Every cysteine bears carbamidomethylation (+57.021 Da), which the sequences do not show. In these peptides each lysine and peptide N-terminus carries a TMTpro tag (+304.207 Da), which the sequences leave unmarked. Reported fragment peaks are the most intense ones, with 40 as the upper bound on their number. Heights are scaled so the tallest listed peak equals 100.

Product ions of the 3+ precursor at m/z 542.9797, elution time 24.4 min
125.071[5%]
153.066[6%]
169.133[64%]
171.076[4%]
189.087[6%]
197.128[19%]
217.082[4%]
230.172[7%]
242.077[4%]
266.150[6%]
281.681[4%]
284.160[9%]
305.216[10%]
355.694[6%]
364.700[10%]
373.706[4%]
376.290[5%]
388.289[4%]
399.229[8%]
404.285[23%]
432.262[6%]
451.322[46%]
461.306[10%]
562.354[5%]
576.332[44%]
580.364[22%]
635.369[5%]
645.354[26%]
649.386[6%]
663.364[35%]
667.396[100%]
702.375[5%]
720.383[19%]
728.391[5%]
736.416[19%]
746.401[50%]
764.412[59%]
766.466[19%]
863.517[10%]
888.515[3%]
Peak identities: 451.322 -> y1 +K | 580.364 -> y2 +E | 667.396 -> y3 +S | 766.466 -> y4 +V | 863.517 -> y5 +P | 432.262 -> y5++ | 404.285 -> b1 +V | 461.306 -> b2 +G | 576.332 -> b3 +D | 663.364 -> b4 +S | 764.412 -> b5 +T | 562.354 -> y2-H2O | 281.681 -> y2-H2O++ | 649.386 -> y3-H2O | 645.354 -> b4-H2O | 746.401 -> b5-H2O | 376.290 -> a1 | 635.369 -> a4 | 736.416 -> a5 | 169.133 -> int PV-CO | 171.076 -> int ST-H2O | 189.087 -> int ST | 197.128 -> int PV | 217.082 -> int SE | 266.150 -> int PVS-H2O | 284.160 -> int PVS | 305.216 -> tag ion
Best hit: VGDSTPVSEK
Probability: 0.99
Mods: only the fixed ones
Precursor mass error: +3.1 ppm
Share of listed intensity explained: 88%
Bond coverage: 9 of 9
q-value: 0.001
Source protein: Golgi reassembly-stacking protein 2 (GORASP2, Q9H8Y8)
Residues: 429-438
Species: Homo sapiens
Observed mass: 1625.917 Da
Stretches of unproven order: none

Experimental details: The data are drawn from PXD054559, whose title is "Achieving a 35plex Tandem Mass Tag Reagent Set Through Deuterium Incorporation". Sample species: Homo sapiens. Experimental condition: material: cells. Cleavage enzyme: trypsin. Fragmentation was done with HCD.